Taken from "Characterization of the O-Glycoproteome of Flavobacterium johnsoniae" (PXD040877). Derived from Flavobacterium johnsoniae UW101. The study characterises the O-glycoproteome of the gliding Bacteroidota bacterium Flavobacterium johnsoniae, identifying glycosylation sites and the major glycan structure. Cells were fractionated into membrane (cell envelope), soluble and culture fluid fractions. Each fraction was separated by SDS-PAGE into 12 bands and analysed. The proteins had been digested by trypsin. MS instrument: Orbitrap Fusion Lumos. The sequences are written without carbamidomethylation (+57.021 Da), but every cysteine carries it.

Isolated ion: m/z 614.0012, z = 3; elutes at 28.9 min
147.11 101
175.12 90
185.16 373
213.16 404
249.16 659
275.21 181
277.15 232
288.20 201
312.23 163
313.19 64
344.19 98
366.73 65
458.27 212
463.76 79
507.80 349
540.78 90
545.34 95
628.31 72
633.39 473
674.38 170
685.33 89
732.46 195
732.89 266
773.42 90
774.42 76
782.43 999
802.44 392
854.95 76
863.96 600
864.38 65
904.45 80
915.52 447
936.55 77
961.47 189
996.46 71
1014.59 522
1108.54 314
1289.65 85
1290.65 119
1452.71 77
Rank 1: LYVNREEGFVGTSLKK [99%]
Modifications: none
Chemical formula: C83H134N22O25
Calculated monoisotopic mass: 1838.9890 Da
Explained intensity: 52%
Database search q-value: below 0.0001
Taxon: Flavobacterium johnsoniae
Neutral mass: 1838.982 Da
Peak annotations:
ion	m/z
y14 2+	782.43
a2	249.16
y15 2+	863.96
y6	633.39
b9	1108.54
y13 2+	732.89
b2	277.15
y7	732.46
b8	961.47
y2	275.21
y1	147.11
y14-H2O 2+	773.42
b7	904.45
b13	1452.71
y9	936.55
y15-H2O 2+	854.95
y7 2+	366.73